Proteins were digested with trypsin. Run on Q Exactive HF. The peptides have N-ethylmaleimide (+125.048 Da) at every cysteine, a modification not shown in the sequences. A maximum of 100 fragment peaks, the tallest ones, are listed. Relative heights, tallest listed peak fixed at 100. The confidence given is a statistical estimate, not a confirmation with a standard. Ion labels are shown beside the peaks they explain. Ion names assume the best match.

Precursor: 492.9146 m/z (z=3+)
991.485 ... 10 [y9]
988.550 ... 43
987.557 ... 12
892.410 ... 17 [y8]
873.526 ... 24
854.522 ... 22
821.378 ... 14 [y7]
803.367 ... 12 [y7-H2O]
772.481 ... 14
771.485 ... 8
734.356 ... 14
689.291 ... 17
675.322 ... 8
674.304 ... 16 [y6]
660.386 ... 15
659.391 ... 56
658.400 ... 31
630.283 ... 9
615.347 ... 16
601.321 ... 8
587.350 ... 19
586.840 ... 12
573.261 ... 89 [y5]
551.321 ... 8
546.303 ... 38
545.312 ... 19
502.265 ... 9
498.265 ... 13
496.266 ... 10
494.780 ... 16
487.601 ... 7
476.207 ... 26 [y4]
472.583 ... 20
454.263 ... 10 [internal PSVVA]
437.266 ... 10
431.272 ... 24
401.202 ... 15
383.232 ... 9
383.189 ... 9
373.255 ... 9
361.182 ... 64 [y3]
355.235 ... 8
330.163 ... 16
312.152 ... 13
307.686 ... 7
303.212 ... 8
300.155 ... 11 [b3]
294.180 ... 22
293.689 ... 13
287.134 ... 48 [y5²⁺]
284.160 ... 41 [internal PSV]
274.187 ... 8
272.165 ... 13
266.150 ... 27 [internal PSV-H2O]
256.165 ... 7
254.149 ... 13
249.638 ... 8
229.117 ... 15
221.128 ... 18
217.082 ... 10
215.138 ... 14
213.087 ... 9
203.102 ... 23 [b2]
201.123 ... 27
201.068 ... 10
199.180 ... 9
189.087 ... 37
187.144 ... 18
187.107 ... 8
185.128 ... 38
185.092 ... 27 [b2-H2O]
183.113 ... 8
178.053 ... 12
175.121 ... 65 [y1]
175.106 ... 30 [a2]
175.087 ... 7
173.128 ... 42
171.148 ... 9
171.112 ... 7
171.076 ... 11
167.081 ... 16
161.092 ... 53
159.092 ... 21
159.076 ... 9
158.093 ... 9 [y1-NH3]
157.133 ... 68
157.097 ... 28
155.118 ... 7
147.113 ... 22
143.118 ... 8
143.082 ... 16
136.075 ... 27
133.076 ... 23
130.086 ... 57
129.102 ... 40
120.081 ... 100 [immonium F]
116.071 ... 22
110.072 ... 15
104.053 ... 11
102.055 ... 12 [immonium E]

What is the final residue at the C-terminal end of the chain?
R (arginine).

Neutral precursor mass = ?
1475.722 Da [(m/z − 1.00728) × 3].

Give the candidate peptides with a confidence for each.
  TTPSVVAFTPDGER (very strong)
Likely co-fragmented peptide: TSIAIDTIINQKR (3+), giving b2 (189.09) | y2 (303.21) | y3 (431.27) | y4 (545.31) | b6 (601.32) | y5 (658.40) | y6 (771.49) | y8 (987.56)